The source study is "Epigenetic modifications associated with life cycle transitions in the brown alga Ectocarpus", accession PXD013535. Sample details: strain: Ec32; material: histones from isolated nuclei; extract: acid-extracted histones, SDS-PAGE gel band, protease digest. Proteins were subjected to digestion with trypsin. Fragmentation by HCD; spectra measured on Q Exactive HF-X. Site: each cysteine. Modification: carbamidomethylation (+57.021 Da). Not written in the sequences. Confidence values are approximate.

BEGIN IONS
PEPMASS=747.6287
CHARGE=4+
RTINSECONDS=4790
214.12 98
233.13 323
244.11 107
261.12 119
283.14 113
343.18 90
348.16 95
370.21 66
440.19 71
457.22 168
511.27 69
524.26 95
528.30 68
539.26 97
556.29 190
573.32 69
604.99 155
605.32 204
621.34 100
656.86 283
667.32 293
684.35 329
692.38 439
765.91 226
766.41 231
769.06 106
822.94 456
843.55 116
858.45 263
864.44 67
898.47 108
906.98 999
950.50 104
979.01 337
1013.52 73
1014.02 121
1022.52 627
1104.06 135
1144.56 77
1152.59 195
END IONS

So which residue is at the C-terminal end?
Arginine, written R.

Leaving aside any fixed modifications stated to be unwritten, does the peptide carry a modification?
No modifications to list.

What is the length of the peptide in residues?
Length: 27 residues.

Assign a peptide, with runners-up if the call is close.
WGVNVQPYSGSPANFAAYTALLRPHDR - secure, 99%

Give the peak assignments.
214.12: int VN, 233.13: int PY-CO, 244.11: b2, 261.12: int PY, 283.14: int PAN, 343.18: b3, 348.16: int PYS, 370.21: int GVNV, 440.19: b4-NH3, 457.22: b4, 524.26: y4, 528.30: a5, 539.26: b5-NH3, 556.29: b5, 604.99: y16+++, 605.32: y16+++ isotope, 621.34: y10++, 656.86: y11++, 667.32: b6-NH3, 684.35: b6, 692.38: y12++, 765.91: y13++, 766.41: y13++ isotope, 822.94: y14++, 858.45: y15++, 898.47: y16-NH3++, 906.98: y16++, 950.50: y17++, 979.01: y18++, 1013.52: y19-H2O++, 1014.02: y19-H2O++ isotope, 1022.52: y19++, 1104.06: y20++, 1152.59: y21++

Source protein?
Serine hydroxymethyltransferase (SHMT2, D8LFD6), residues 101 to 127.

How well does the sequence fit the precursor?
The m/z should be 747.6282 in theory, so the error is +0.6 ppm.

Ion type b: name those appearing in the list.
b2, b3, b4, b5 and b6.

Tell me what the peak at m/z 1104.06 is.
The peak at m/z 1104.06 is y20++: the last 20 residues (YSGSPANFAAYTALLRPHDR), charge 2+.